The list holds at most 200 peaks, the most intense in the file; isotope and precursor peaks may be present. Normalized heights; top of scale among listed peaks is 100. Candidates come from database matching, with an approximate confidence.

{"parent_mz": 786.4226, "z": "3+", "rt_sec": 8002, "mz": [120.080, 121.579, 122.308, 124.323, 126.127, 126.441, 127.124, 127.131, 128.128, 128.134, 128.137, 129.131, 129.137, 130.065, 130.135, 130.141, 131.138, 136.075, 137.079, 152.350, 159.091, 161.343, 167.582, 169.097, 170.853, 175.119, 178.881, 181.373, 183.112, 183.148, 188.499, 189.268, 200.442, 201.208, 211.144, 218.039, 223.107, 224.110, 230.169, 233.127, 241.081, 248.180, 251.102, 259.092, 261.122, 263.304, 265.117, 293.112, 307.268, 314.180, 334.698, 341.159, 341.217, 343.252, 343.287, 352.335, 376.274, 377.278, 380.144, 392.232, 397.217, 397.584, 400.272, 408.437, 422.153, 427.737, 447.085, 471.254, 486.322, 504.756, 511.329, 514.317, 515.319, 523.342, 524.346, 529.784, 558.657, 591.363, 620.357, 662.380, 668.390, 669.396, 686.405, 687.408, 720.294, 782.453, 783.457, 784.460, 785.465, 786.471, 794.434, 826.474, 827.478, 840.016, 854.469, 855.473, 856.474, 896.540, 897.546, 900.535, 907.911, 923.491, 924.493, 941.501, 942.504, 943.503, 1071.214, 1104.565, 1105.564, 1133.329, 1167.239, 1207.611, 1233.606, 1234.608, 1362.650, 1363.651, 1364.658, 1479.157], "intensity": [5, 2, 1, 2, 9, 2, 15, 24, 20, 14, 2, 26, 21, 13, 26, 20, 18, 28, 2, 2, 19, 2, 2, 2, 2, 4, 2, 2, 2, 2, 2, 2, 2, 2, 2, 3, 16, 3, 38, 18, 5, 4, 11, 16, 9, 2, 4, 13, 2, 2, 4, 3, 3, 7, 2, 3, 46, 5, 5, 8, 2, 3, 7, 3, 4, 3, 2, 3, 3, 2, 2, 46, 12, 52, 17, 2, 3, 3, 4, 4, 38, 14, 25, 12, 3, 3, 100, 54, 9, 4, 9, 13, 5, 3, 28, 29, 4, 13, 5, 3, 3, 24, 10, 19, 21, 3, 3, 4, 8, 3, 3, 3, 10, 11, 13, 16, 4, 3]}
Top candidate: (tmt)-LGNPGWSYEEVLPYFK(tmt)
How sure: 99%
Modifications: a TMT 6/10/11-plex tag on the N-terminus and a TMT 6/10/11-plex tag on K16; Elemental formula: C108[13C]8H167N21[15N]2O29; Precursor error: -2.1 ppm; Intensity explained: 88%; Cleavages seen: 14 of 15; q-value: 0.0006; Source protein: GH23626p (Dmel\CG9519, Q9VY09); Position in protein: 169-184; Measured neutral mass: 2356.246 Da; Order not shown by the fragments: P4-G5
Ion assignments: 376.274 y1 | 523.342 y2 | 686.405 y3 | 783.457 y4 | 392.232 y4^2 | 896.540 y5 | 343.252 b1 | 400.272 b2 | 514.317 b3 | 668.390 b5 | 854.469 b6 | 941.501 b7 | 1104.565 b8 | 1233.606 b9 | 1362.650 b10 | 923.491 b7-H2O | 486.322 a3 | 826.474 a6 | 183.148 internal LP-CO | 211.144 internal LP | 223.107 internal SY-CO | 233.127 internal PY-CO | 241.081 internal EE-H2O | 251.102 internal SY | 259.092 internal EE | 261.122 internal PY | 265.117 internal YE-CO | 293.112 internal YE | 341.159 internal PGW | 380.144 internal SYE | 422.153 internal YEE | 720.294 internal PGWSYE | 120.080 F immonium | 136.075 Y immonium | 159.091 W immonium | 230.169 intact tag | 126.127 reporter | 127.124 reporter | 127.131 reporter | 128.128 reporter | 128.134 reporter | 128.137 reporter | 129.131 reporter | 129.137 reporter | 130.135 reporter | 130.141 reporter | 131.138 reporter | 137.079 Y immonium isotope | 224.110 internal SY-CO isotope | 377.278 y1 isotope | 515.319 b3 isotope | 524.346 y2 isotope | 669.396 b5 isotope | 687.408 y3 isotope | 784.460 y4 isotope | 785.465 y4 2nd isotope | 786.471 y4 3rd isotope | 827.478 a6 isotope | 855.473 b6 isotope | 856.474 b6 2nd isotope | 897.546 y5 isotope | 924.493 b7-H2O isotope | 942.504 b7 isotope | 943.503 b7 2nd isotope | 1234.608 b9 isotope | 1363.651 b10 isotope | 1364.658 b10 2nd isotope

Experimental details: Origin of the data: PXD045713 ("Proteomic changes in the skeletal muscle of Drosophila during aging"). Species: Drosophila melanogaster. The sample: run type: fraction series; strain: w1118; material: thorax (skeletal muscle), male; mixed conditions: age 1 week and 8 weeks; fraction: 4. The proteins underwent trypsin digestion. Spectra from Orbitrap Fusion, fragmentation method HCD.